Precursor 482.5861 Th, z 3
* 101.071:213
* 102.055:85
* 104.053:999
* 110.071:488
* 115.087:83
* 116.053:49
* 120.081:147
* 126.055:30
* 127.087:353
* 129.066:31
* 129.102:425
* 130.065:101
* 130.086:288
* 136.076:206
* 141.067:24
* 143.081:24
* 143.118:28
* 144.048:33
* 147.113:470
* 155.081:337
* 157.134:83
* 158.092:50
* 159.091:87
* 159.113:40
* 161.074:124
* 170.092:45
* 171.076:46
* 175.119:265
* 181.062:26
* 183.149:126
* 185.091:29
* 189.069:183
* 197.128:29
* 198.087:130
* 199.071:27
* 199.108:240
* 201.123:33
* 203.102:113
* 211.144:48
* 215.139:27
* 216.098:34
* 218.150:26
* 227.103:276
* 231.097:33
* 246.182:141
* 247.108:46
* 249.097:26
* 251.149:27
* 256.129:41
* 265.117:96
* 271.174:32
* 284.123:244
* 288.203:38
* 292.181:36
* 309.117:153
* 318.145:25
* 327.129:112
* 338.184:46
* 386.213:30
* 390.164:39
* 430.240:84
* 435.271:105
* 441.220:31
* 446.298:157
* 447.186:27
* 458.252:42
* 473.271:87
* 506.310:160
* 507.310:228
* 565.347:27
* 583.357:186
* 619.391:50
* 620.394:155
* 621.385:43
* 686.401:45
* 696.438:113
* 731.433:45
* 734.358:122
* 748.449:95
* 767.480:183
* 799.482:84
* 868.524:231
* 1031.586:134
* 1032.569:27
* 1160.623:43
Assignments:
147.113: y1 +K
246.182: y2 +V
446.298: y4 +SL
583.357: y5 +H
292.181: y5++
696.438: y6 +L
767.480: y7 +A
868.524: y8 +T
1031.586: y9 +Y
1160.623: y10 +E
189.069: b2 +MG
129.102: y1-H2O
130.086: y1-NH3
215.139: y4-NH3++
565.347: y5-H2O
161.074: a2
284.123: internal GPE
338.184: internal LHS
390.164: internal PEY
447.186: internal GPEY
102.055: immonium E
104.053: immonium M
110.071: immonium H
136.076: immonium Y
Likeliest peptide: MGPEYTALHSLVK (confidence 0.99)
Modifications: none
Chemical formula: C65H104N16O19S
Intensity explained: 48%
Bonds covered: 10 of 12
Stretches of unproven order: M1-G2, S10-L11

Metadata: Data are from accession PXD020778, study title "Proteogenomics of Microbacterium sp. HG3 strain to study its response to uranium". The biological source of the sample is Microbacterium sp. Recorded for this sample: strain: HG3. Protein cleavage by trypsin. Data were collected on Q Exactive HF.